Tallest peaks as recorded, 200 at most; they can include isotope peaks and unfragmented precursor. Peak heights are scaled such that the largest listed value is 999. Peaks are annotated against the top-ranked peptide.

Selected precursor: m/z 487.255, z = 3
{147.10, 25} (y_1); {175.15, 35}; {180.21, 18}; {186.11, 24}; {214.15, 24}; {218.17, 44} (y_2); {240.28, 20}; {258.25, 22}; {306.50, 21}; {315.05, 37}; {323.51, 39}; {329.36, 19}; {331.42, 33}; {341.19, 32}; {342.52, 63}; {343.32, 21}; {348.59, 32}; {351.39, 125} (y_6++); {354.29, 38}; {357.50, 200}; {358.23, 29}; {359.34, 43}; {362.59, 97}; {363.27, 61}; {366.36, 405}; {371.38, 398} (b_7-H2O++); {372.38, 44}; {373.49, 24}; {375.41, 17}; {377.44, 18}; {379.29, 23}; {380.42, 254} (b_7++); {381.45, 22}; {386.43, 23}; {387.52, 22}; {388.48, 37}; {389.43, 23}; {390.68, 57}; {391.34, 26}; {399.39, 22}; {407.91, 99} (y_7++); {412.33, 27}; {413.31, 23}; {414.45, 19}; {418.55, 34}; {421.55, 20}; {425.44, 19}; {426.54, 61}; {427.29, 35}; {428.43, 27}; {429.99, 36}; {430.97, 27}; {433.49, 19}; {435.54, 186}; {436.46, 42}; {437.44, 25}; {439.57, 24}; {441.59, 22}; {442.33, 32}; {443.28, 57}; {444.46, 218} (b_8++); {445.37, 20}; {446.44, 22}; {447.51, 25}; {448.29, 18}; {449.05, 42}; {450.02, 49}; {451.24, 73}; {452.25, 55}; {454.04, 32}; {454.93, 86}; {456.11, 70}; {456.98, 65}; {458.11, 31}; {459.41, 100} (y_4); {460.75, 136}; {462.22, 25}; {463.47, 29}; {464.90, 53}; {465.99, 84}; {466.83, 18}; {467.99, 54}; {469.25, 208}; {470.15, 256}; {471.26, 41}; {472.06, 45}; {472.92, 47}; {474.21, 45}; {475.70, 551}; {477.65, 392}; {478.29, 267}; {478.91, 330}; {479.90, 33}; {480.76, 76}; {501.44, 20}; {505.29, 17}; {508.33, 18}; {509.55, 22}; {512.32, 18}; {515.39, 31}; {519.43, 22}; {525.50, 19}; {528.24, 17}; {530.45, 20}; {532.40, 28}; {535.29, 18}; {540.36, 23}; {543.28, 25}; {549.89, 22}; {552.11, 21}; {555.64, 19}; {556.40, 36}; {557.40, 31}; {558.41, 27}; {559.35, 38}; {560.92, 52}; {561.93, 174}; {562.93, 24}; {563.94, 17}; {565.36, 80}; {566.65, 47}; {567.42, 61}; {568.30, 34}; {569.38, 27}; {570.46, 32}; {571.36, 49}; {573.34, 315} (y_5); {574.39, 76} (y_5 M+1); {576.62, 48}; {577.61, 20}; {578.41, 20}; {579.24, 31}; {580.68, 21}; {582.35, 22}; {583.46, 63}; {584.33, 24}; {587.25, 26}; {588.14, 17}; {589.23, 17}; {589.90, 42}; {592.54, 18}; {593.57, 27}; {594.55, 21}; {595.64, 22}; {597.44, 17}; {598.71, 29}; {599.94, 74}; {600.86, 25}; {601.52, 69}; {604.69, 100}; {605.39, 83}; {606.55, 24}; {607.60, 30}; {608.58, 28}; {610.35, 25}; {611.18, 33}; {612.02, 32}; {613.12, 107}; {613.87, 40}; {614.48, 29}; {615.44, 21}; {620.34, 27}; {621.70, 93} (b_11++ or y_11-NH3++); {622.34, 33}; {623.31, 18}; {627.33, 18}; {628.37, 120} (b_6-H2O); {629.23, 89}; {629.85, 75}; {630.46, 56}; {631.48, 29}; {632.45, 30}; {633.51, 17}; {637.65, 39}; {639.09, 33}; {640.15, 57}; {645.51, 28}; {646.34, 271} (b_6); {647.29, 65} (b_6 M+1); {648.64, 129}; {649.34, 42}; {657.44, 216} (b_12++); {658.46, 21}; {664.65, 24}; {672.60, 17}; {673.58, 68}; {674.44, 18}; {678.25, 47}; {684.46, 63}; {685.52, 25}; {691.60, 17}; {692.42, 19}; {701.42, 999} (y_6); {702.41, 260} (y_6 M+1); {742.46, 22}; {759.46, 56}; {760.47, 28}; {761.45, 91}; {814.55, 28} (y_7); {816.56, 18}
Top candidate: NSKDNSLQNQIAK
Posterior probability: 99%
Protein match: RAP domain-containing protein (A0A8W8NFA8)
Location: 203-215
Protein's organism: Magallana gigas
Order taken from the database: N1-S6, Q10-I11

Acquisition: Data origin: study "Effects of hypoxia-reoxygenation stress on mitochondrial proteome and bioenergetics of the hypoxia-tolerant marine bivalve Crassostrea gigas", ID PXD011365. Sampled organism(s): Magallana gigas. The sample: material: gill mitochondria; extract: phosphoprotein-enriched mitochondrial proteins. Proteolytic enzyme: trypsin. Fragment tolerance: 0.5 m/z.